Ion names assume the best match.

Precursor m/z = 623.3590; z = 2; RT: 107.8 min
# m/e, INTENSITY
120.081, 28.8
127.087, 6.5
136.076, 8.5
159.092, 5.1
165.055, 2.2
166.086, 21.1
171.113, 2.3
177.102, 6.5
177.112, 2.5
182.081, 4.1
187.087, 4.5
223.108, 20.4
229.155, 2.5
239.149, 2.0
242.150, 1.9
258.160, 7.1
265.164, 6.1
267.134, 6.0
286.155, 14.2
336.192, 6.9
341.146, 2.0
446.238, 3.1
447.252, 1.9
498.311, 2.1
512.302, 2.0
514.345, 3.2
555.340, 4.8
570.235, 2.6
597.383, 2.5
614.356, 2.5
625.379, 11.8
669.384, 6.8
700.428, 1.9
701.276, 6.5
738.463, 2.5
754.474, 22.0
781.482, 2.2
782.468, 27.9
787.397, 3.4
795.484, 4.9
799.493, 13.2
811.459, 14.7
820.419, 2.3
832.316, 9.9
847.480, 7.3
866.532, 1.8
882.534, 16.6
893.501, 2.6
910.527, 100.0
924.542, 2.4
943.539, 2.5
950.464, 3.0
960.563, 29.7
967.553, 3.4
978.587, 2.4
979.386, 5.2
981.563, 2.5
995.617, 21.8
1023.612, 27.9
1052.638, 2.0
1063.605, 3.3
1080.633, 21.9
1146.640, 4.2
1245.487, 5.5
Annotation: y1 +F 166.086 | y2 +G 223.108 | y3 +L 336.192 | y7 847.480 | y8 +I 960.563 | y9 +W 1146.640 | b2 +VW 286.155 | b4 +IR 555.340 | b5 +N 669.384 | b6 +I 782.468 | b7 +Q 910.527 | b8 +L 1023.612 | b9 +G 1080.633 | y4-H2O 446.238 | y8-NH3 943.539 | b7-NH3 893.501 | b7-NH3++ 447.252 | b9-NH3 1063.605 | a2 258.160 | a6 754.474 | a7 882.534 | a8 995.617 | a9 1052.638 | prec-H2O++ 614.356 | int LG 171.113 | int IQ 242.150 | imm(F) 120.081 | imm(W) 159.092
Shortlist:
1. VWIRNIQLGF (almost certain)
Chemical formula: C60H92N16O13
Calculated monoisotopic mass: 1244.7030 Da
Matched intensity: 72%
Bonds covered: 9 of 9
Protein match: UDP-N-acetylglucosamine transporter (SLC35A3, Q9Y2D2)
Protein positions: 204-213
Protein's organism: Homo sapiens

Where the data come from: Source organism: Homo sapiens. Sample conditions: material: primary tumor tissue (sigmoid colon); clinical group: colon adenocarcinoma; extract: HLA class I peptides (W6/32 immunoprecipitation). Digestion protocol: none (no protease). Instrument | Orbitrap Ascend.